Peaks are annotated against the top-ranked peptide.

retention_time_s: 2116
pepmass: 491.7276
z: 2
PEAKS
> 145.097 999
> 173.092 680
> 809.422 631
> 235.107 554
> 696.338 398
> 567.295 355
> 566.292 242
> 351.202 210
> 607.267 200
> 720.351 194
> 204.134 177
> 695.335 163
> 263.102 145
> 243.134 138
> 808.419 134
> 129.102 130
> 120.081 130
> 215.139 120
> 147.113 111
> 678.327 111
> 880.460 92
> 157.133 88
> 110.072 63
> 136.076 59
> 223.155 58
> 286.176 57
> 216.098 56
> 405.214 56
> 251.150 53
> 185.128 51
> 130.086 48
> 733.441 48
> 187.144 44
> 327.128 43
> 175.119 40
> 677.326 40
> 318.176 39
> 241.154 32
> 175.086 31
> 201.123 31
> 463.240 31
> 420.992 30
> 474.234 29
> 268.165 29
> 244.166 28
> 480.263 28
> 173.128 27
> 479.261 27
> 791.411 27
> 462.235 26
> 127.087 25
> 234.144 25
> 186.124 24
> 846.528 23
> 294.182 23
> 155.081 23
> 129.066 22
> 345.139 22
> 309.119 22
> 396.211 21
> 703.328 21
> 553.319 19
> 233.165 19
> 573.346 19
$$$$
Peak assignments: {"immonium F": 120.08, "y1-H2O": 129.10, "y1-NH3": 130.09, "y1": 147.11, "y2-H2O": 186.12, "y2": 204.13, "a2": 235.11, "b2": 263.10, "y3": 318.18, "y5-H2O": 474.23, "y6": 607.27, "y7-NH3": 703.33, "y7": 720.35}
Best match: DFLDSSNGK [99%]
Modified residues: none; Molecular formula: C41H63N11O17; Monoisotopic mass: 981.4403 Da; Mass error: +0.3 ppm; Matched intensity: 24%; Bonds covered: 5 of 8; Order not fixed by the main ion series: D1-F2, D4-S6
Another precursor seems to contribute: TALESQFGK [z=2] - b2 173.09, b3 286.18, y3 351.20, y4 479.26, y5 566.29, y6 695.34, y7 808.42

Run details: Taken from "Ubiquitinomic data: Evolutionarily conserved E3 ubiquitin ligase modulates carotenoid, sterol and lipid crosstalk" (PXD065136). The sample was taken from Phaffia rhodozyma. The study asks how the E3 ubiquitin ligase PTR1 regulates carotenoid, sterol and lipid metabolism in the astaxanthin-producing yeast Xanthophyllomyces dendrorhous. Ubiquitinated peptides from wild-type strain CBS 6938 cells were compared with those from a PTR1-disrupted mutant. Conditions of this sample: strain: CBS 6938; material: cells; time: 12 h culture; extract: K-ε-GG ubiquitin remnant peptide enrichment. Proteolysis was carried out with trypsin. The measurements used Q Exactive HF-X as the mass spectrometer and HCD for fragmentation.